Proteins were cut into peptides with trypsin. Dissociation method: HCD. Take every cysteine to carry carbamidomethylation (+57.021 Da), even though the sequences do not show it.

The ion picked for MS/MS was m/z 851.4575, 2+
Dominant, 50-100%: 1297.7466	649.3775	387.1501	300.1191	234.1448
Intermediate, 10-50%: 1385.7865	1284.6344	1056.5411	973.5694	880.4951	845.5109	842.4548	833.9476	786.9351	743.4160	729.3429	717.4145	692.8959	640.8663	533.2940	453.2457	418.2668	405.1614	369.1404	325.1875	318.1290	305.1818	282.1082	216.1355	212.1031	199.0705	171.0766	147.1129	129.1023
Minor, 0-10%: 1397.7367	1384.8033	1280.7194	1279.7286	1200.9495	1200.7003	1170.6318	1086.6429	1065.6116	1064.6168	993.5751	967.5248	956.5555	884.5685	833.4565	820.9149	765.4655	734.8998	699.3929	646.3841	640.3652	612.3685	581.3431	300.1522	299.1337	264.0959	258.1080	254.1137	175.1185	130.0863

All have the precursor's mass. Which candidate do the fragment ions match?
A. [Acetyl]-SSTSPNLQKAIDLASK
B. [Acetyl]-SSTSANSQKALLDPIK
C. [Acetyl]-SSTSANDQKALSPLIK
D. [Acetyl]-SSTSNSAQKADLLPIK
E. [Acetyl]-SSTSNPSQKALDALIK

A, i.e. [Acetyl]-SSTSPNLQKAIDLASK.

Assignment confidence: very strong, 99%
Marked peaks:
649.38	y12++
1297.75	y12
387.15	b4-H2O
300.12	b3-H2O
234.14	y2
418.27	y4
305.18	y3
692.90	y13++
533.29	y5
717.41	y7
1284.63	b12
842.45	precursor-H2O++
973.57	y9
129.10	y1-H2O
1056.54	b10
845.51	y8
453.25	int(PNLQ)
147.11	y1
212.10	int(PN)
786.94	y15++
318.13	b3
325.19	int(PNL)
405.16	b4
640.87	y12-NH3++
743.42	y14++
729.34	b7
216.14	y2-H2O
199.07	b2-H2O
1086.64	y10
1280.72	y12-NH3
956.56	y9-NH3
1397.74	b13
1200.70	y11
130.09	y1-NH3
646.38	y6
581.34	int(PNLQK)
1279.73	y12-H2O
299.13	int(SPN)
640.37	y12-H2O++